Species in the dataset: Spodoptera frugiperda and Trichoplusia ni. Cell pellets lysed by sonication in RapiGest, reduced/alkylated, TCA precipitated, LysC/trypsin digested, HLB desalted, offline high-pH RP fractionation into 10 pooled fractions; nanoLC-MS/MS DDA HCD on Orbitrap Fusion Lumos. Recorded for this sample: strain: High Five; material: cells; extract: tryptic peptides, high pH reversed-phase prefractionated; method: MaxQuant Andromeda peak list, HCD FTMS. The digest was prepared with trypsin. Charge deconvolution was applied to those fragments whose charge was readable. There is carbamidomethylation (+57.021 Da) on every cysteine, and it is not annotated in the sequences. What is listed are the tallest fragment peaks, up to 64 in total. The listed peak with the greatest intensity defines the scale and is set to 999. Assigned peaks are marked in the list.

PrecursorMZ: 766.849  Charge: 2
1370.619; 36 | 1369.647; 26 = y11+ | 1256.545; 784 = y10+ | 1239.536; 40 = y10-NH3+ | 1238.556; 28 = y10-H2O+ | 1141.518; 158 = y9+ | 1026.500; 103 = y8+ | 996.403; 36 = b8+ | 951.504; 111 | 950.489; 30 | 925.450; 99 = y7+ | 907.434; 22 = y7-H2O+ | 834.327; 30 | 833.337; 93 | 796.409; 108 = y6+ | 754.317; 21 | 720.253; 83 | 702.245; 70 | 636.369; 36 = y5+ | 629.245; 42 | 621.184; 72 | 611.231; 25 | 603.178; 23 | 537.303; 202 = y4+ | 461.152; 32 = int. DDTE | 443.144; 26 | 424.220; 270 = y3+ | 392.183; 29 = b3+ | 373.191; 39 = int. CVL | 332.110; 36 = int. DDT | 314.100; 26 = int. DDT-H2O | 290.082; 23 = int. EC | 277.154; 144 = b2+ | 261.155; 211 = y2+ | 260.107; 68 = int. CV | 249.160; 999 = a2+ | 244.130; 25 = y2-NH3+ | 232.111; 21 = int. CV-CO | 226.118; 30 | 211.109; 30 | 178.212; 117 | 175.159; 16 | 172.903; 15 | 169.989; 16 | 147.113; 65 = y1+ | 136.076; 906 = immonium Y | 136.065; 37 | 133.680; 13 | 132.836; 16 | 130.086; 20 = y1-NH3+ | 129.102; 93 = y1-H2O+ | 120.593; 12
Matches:
  YIDDTECVLYNK [firm]
Chemical formula: C67H101N15O24S; Calculated monoisotopic mass: 1531.6865 Da; Explained intensity: 83%; Cleavages seen: 11 of 11; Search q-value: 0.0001; Order not fixed by the main ion series: none